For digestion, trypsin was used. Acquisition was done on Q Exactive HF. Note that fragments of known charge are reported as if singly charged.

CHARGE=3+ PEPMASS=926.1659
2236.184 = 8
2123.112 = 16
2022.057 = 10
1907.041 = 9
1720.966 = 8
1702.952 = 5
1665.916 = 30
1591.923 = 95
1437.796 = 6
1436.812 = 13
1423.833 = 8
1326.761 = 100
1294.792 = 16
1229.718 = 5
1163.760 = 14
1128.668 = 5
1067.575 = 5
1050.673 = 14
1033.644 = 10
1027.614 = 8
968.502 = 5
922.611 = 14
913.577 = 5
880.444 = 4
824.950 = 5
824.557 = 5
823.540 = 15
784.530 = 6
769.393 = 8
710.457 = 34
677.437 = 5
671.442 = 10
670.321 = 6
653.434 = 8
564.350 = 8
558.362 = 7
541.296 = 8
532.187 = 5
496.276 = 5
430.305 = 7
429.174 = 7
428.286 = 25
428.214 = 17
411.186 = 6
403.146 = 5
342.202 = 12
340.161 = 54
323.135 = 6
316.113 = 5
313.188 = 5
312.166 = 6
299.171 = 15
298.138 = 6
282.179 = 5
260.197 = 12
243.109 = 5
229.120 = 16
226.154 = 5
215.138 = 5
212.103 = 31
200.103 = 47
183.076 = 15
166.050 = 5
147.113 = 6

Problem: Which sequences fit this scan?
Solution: AQVEIITDGEEPAEMIQVLGPKPALK
Confidence in the match: very high, 99%
Could also be: nothing close

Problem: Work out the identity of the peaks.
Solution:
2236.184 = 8 [y21]
2123.112 = 16 [y20]
2022.057 = 10 [y19]
1907.041 = 9 [y18]
1720.966 = 8 [y16]
1702.952 = 5 [y16-H2O]
1665.916 = 30 [?]
1591.923 = 95 [y15]
1437.796 = 6 [?]
1436.812 = 13 [?]
1423.833 = 8 [y13]
1326.761 = 100 [?]
1294.792 = 16 [y12]
1229.718 = 5 [?]
1163.760 = 14 [y11]
1128.668 = 5 [?]
1067.575 = 5 [?]
1050.673 = 14 [y10]
1033.644 = 10 [y10-NH3]
1027.614 = 8 [?]
968.502 = 5 [?]
922.611 = 14 [y9]
913.577 = 5 [?]
880.444 = 4 [?]
824.950 = 5 [?]
824.557 = 5 [?]
823.540 = 15 [y8]
784.530 = 6 [?]
769.393 = 8 [?]
710.457 = 34 [y7]
677.437 = 5 [?]
671.442 = 10 [?]
670.321 = 6 [int(PAEMIQ)]
653.434 = 8 [y6]
564.350 = 8 [?]
558.362 = 7 [?]
541.296 = 8 [b5]
532.187 = 5 [?]
496.276 = 5 [?]
430.305 = 7 [?]
429.174 = 7 [?]
428.286 = 25 [y4]
428.214 = 17 [b4]
411.186 = 6 [b4-NH3]
403.146 = 5 [int(TDGE)]
342.202 = 12 [int(VEI)]
340.161 = 54 [?]
323.135 = 6 [?]
316.113 = 5 [int(GEE)]
313.188 = 5 [?]
312.166 = 6 [?]
299.171 = 15 [b3]
298.138 = 6 [int(EPA)]
282.179 = 5 [int(PAL)]
260.197 = 12 [y2]
243.109 = 5 [?]
229.120 = 16 [int(VE)]
226.154 = 5 [int(PK)]
215.138 = 5 [int(IT)]
212.103 = 31 [?]
200.103 = 47 [b2]
183.076 = 15 [b2-NH3]
166.050 = 5 [?]
147.113 = 6 [y1]

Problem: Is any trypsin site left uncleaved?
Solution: Count: 0.

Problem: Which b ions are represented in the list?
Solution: b2, b3, b4 and b5.

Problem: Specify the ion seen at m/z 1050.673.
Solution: It is y10 at m/z 1050.673: the last 10 residues (QVLGPKPALK), charge 1+.

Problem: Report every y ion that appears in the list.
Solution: y1, y2, y4, y6, y7, y8, y9, y10, y11, y12, y13, y15, y16, y18, y19, y20 and y21.